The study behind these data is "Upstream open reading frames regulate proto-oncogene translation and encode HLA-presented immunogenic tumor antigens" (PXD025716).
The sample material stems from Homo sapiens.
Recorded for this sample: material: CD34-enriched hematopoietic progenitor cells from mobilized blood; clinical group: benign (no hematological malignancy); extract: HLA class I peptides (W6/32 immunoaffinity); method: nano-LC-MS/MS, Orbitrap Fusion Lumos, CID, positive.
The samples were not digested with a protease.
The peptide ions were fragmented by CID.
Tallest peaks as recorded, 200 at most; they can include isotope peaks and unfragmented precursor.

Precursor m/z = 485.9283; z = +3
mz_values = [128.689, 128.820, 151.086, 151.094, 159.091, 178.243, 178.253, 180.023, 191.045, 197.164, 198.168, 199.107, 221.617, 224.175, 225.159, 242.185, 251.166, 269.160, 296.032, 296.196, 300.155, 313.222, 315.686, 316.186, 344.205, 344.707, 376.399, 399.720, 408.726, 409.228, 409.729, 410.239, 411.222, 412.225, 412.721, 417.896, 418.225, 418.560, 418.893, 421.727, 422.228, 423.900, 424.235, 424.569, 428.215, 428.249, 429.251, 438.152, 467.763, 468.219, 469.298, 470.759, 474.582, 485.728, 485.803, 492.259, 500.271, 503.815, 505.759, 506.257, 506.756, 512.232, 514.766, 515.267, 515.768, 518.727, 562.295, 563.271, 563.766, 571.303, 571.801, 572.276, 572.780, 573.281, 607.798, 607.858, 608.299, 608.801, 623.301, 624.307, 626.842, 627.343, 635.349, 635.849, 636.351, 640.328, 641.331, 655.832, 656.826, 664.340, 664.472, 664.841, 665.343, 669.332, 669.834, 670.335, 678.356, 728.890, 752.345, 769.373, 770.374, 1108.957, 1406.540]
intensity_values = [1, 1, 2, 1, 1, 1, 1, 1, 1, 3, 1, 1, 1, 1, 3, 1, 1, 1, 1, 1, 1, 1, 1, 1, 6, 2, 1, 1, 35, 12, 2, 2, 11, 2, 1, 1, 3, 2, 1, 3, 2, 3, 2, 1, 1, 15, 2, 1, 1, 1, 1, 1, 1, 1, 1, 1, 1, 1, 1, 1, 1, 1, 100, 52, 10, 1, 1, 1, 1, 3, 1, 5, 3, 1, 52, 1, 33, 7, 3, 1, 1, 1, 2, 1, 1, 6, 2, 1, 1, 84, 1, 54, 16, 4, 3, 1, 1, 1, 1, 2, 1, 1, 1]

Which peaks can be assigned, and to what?
159.091: W immonium
224.175: b2-H2O
225.159: b2-NH3
242.185: b2
296.196: b3-NH3
300.155: internal LAD
313.222: b3
344.205: y5++
344.707: y5++ isotope
399.720: y6-H2O++
408.726: y6++
409.228: y6++ isotope
409.729: y6++ 2nd isotope
410.239: b4-H2O
411.222: b4-NH3
412.225: b4-NH3 isotope
428.249: b4
429.251: b4 isotope
500.271: y3-NH3
505.759: y8-H2O++
506.257: y8-H2O++ isotope
506.756: y8-H2O++ 2nd isotope
512.232: internal PDEVA
514.766: y8++
515.267: y8++ isotope
515.768: y8++ 2nd isotope
563.271: y9-H2O++
563.766: y9-NH3++
571.303: y4-NH3
572.276: y9++
572.780: y9++ isotope
573.281: y9++ 2nd isotope
607.798: y10++
608.299: y10++ isotope
608.801: y10++ 2nd isotope
623.301: b6-NH3
624.307: b6-NH3 isotope
640.328: b6
641.331: b6 isotope
655.832: y11-NH3++
664.340: y11++
664.841: y11++ isotope
665.343: y11++ 2nd isotope
752.345: b7-NH3
769.373: b7
770.374: b7 isotope

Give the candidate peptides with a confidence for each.
KLADPDEVARRW
Assignment confidence: 99%

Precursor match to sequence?
A theoretical m/z of 485.9283 puts the error at 0.0 ppm.

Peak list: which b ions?
b2, b3, b4, b6 and b7.